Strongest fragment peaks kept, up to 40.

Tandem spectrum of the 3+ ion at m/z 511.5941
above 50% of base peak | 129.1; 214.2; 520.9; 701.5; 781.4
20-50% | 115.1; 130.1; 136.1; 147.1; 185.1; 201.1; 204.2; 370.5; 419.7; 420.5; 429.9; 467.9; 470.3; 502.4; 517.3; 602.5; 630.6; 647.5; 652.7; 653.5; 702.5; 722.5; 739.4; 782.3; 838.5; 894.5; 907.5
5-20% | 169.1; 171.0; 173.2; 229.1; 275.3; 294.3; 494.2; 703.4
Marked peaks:
147.1 → y1 +K
204.2 → y2 +G
275.3 → y3 +A
517.3 → y5 +EL
701.5 → y7 +AL
838.5 → y8 +H
419.7 → y8^2
470.3 → y9^2 +T
520.9 → y10^2 +T
602.5 → y11^2 +Y
652.7 → y12^2 +T
115.1 → b2 +GG
229.1 → b3 +N
129.1 → y1-H2O
201.1 → a3
136.1 → immonium Y
Proposed peptides:
#1 GGNTYTTHALELAGK, 0.99
PTMs: none
Calculated mass: 1531.7631 Da
Share of listed intensity explained: 44%
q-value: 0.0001
Residues the ladder does not order: A9-L10, E11-L12

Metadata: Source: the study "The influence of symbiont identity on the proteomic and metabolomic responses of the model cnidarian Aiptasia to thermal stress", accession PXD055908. Species: Exaiptasia diaphana. Sample conditions: material: host tissue fraction (symbionts removed). Peptides were generated by digestion with trypsin. The fragmentation method was HCD, and the measurements were made on Orbitrap Fusion Lumos. The fragment scans are low resolution (about ±0.5 m/z).